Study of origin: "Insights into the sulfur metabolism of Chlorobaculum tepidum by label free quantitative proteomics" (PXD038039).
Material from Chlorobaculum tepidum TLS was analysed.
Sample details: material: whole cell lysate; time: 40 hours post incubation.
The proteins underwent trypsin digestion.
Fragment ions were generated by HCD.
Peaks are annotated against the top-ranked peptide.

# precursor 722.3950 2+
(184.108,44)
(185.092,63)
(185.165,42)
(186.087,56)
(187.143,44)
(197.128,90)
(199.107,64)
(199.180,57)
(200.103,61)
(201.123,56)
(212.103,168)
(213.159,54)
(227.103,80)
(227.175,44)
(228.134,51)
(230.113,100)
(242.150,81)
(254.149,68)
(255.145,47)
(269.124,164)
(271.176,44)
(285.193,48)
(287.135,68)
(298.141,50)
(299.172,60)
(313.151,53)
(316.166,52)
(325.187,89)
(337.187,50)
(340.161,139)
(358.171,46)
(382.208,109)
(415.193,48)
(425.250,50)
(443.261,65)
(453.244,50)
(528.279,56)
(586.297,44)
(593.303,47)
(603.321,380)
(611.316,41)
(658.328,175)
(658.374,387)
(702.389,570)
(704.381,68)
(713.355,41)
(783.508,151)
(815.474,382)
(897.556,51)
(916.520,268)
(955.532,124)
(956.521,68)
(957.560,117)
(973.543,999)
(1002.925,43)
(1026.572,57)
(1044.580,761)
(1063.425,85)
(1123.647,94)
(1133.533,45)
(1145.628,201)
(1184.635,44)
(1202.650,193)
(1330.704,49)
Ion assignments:
- 185.165: int IV-CO
- 186.087: int GAG
- 212.103: int AGT-H2O
- 213.159: int IV
- 228.134: int NL
- 230.113: int AGT
- 242.150: b3
- 271.176: y2-NH3
- 287.135: int GAGT
- 299.172: b4
- 382.208: b5-H2O
- 415.193: int VSNN
- 453.244: b6-H2O
- 528.279: b7
- 586.297: y5-NH3
- 603.321: y5
- 611.316: b8-H2O
- 702.389: y6
- 815.474: y7
- 916.520: y8
- 955.532: y9-H2O
- 956.521: y9-NH3
- 973.543: y9
- 1026.572: y10-H2O
- 1044.580: y10
- 1145.628: y11
- 1184.635: y12-H2O
- 1202.650: y12
- 1330.704: y14
Assignment: LGAGTAGTIVSNNLR
Estimated probability: 0.90
Molecular formula: C60H106N20O21; Theoretical neutral mass: 1442.7841 Da; Error: -6.0 ppm; Intensity explained: 65%; Cleavages seen: 9 of 14; Protein: Sulfide dehydrogenase, flavoprotein subunit, putative (CT1025, Q8KDM1); Position in protein: 8-22; Species: Chlorobaculum tepidum; Observed mass: 1442.775 Da; Cleavage: one end was not made by the enzyme; Stretches of unproven order: G2-A3, S11-R15